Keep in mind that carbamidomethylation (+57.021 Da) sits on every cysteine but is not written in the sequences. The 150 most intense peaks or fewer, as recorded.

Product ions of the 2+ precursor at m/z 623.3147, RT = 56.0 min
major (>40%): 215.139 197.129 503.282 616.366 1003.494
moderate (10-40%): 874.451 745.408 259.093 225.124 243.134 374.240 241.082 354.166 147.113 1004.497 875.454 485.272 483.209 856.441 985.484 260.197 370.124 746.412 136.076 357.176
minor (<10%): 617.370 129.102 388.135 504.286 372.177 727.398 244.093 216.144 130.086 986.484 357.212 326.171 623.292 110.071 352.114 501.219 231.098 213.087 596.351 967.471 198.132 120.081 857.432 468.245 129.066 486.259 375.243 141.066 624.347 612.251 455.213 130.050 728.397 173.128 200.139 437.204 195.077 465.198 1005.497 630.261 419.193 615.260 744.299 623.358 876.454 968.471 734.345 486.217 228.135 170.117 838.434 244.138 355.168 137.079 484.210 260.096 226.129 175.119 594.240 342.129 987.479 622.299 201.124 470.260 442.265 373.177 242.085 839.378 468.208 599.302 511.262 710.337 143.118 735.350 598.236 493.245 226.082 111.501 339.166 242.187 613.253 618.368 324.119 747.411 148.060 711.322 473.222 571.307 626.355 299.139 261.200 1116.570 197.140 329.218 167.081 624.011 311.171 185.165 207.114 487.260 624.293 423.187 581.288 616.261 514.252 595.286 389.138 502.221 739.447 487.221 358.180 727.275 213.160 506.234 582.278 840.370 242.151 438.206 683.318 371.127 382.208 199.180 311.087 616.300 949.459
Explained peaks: y1 +K at 147.113; y2 +L at 260.197; y3 +N at 374.240; y4 +E at 503.282; y5 +I at 616.366; y6 +E at 745.408; y7 +E at 874.451; y8 +E at 1003.494; y9 +L at 1116.570; b2 +EL at 243.134; b3 +E at 372.177; b4 +E at 501.219; b5 +E at 630.261; y1-H2O at 129.102; y1-NH3 at 130.086; y2-H2O at 242.187; y3-NH3 at 357.212; y4-H2O at 485.272; y4-NH3 at 486.259; y6-H2O at 727.398; y7-H2O at 856.441; y7-NH3 at 857.432; y8-H2O at 985.484; y8-H2O++ at 493.245; b2-H2O at 225.124; b3-H2O at 354.166; b4-H2O at 483.209; b5-H2O at 612.251; a2 at 215.139; a4 at 473.222; internal NL-CO at 200.139; internal EN-H2O at 226.082; internal NL at 228.135; internal EE-CO at 231.098; internal EE-H2O at 241.082; internal EN at 244.093; internal EE at 259.093; internal IEN-H2O at 339.166; internal IEN at 357.176; internal EEE-H2O at 370.124; internal EEE at 388.135; internal IENL at 470.260; internal EIEN at 486.217; a2 13C at 216.144; b2-H2O 13C at 226.129; internal EE-H2O 13C at 242.085; b2 13C at 244.138; internal EE 13C at 260.096; y2 13C at 261.200; b3-H2O 13C at 355.168; internal IEN 13C at 358.180; internal EEE-H2O 13C at 371.127; b3 13C at 373.177; y3 13C at 375.243; internal EEE 13C at 389.138; b4-H2O 13C at 484.210; internal EIEN 13C at 487.221; y4-NH3 13C at 487.260; b4 13C at 502.221; y4 13C at 504.286; b5-H2O 13C at 613.253; y5 13C at 617.370; y5 13C2 at 618.368; y6-H2O 13C at 728.397; y6 13C at 746.412; y6 13C2 at 747.411; y7 13C at 875.454; y7 13C2 at 876.454; y8-H2O 13C at 986.484; y8-H2O 13C2 at 987.479; y8 13C at 1004.497; y8 13C2 at 1005.497
Best hit: ELEEEIENLK - very high, 99%
Modified residues: none; Molecular formula: C53H88N12O22; Monoisotopic mass: 1244.6136 Da; Error: +1.0 ppm; Intensity explained: 76%; Protein: AAA domain-containing protein (GQ588_02575, A0A857DFM6); Organism: Dehalobacter restrictus; Neutral mass: 1244.615 Da

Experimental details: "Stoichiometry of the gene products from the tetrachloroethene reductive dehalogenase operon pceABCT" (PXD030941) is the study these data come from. Sample species: Dehalobacter restrictus. The protein sample was treated with trypsin for digestion. Precursors were fragmented using HCD; instrument: Orbitrap Exploris 480.